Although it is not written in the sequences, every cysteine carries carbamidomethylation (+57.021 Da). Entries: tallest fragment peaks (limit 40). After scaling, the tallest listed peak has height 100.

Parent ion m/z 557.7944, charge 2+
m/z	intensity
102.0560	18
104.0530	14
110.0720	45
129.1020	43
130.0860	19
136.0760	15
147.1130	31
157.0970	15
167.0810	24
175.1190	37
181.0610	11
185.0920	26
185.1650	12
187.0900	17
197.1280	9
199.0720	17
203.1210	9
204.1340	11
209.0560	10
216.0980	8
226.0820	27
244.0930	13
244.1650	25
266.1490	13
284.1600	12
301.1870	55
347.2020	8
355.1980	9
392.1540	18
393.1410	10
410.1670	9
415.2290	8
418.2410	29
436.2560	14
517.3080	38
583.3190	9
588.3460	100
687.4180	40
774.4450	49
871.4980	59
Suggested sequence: ENPSVAVATAR (99%)
Error: -3.2 ppm; Explained intensity: 58%; Bonds covered: 8 of 10; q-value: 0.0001; From protein: E2 ubiquitin-conjugating enzyme (NCU02113, Q7SDM1); Position in protein: 130-140; Taxon: Neurospora crassa; Precursor neutral mass: 1113.574 Da; Residues whose order the peaks leave open: E1-N2, T9-A10
Assigned peaks: 102.0560 a1 | 157.0970 internal PS-CO | 167.0810 internal PS-H2O | 175.1190 y1 | 185.0920 internal PS | 216.0980 a2 | 226.0820 b2-H2O | 244.0930 b2 | 266.1490 internal PSV-H2O | 284.1600 internal PSV | 347.2020 y3 | 355.1980 internal PSVA | 410.1670 b4-H2O | 418.2410 y4 | 436.2560 y9 2+ | 517.3080 y5 | 588.3460 y6 | 687.4180 y7 | 774.4450 y8 | 871.4980 y9

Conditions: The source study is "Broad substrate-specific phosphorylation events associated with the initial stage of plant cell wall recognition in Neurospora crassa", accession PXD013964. Organism: Neurospora crassa. Sample details: strain: FGSC 2489; genotype: wild type; medium: Vogel's salts, pre-grown on 2% sucrose; treatment: glucomannodextrins; dose: 2 mM; time: 2 minute. Digestion protease: trypsin. The mass spectrometer used for acquisition was Q Exactive.